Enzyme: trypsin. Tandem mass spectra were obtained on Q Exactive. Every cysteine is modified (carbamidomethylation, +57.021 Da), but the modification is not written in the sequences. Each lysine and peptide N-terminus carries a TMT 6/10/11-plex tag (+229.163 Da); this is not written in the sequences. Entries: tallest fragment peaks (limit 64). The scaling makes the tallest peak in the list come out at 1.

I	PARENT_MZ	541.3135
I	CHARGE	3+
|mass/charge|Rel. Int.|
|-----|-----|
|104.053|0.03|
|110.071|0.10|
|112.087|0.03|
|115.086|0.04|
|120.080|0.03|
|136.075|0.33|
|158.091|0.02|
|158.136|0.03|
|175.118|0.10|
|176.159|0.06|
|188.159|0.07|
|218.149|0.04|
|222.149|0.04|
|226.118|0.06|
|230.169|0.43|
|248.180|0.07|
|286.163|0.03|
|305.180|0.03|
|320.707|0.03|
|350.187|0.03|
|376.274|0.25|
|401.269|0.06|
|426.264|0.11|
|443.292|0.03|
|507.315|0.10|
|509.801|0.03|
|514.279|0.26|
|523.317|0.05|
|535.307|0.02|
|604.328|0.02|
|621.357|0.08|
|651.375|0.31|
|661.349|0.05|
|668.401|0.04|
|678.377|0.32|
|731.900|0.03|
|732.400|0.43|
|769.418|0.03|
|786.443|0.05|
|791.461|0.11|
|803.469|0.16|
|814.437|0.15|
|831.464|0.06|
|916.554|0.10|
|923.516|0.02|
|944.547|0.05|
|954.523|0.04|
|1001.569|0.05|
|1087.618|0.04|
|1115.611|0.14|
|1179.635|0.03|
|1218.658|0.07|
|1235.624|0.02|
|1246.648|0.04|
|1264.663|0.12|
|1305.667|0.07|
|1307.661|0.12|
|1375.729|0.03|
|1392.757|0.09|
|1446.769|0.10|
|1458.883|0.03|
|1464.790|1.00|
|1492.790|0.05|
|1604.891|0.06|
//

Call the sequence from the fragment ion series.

A neutral mass of 1620.919 Da follows from the precursor at m/z 541.3135 with charge 3+.

y series, reading in from the C-terminus, initial value water plus a proton (19.018):
y1 376.274: +357.256 = K(+229.16)
y2 507.315: +131.041 = M
y3 621.357: +114.042 = N
y4 678.377: +57.020 = G
y5 791.461: +113.084 = L/I
y6 954.523: +163.062 = Y
y8 1179.635: +225.112 = possibly P + Q
What is left from the last y ion to MH+: 442.29 = possibly G + R, or N + V, after taking off the terminal +229.16

From a start of one proton (1.007), the b ions read from the N-terminal end:
b2 443.292: +442.285 = possibly G + R, or N + V, after taking off the terminal +229.16
b4 668.401: +225.109 = possibly P + Q
b5 831.464: +163.063 = Y
b6 944.547: +113.083 = L/I
b7 1001.569: +57.022 = G
b8 1115.611: +114.042 = N
b9 1246.648: +131.037 = M
Last b ion to MH+ minus water: 357.27 = K(+229.16)

The steps fix [gap 442.285][gap 225.109]YLGNMK, where a mass stands for residues that they leave open. I and L are not distinguished.

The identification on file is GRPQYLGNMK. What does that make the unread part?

(tmt)-GR accounts for the 442.285 gap (calc. 442.286).
PQ accounts for the 225.109 gap (calc. 225.111).
Total: 1620.918 Da calculated, 1620.919 Da from the precursor.

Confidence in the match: very strong, 99%
Fragment ions: 376.27 y1+, 507.32 y2+, 621.36 y3+, 678.38 y4+, 791.46 y5+, 954.52 y6+, 1179.64 y8+, 443.29 b2+, 222.15 b2++, 668.40 b4+, 831.46 b5+, 944.55 b6+, 1001.57 b7+, 1115.61 b8+, 1246.65 b9+, 604.33 y3-NH3+, 661.35 y4-NH3+, 426.26 b2-NH3+, 523.32 b3-NH3+, 651.38 b4-NH3+, 814.44 b5-NH3+, 803.47 a5+, 916.55 a6+, 1087.62 a8+, 1218.66 a9+, 535.31 parent-H2O+++, 104.05 immonium M, 112.09 immonium R-NH3, 136.08 immonium Y, 230.17 cleaved tag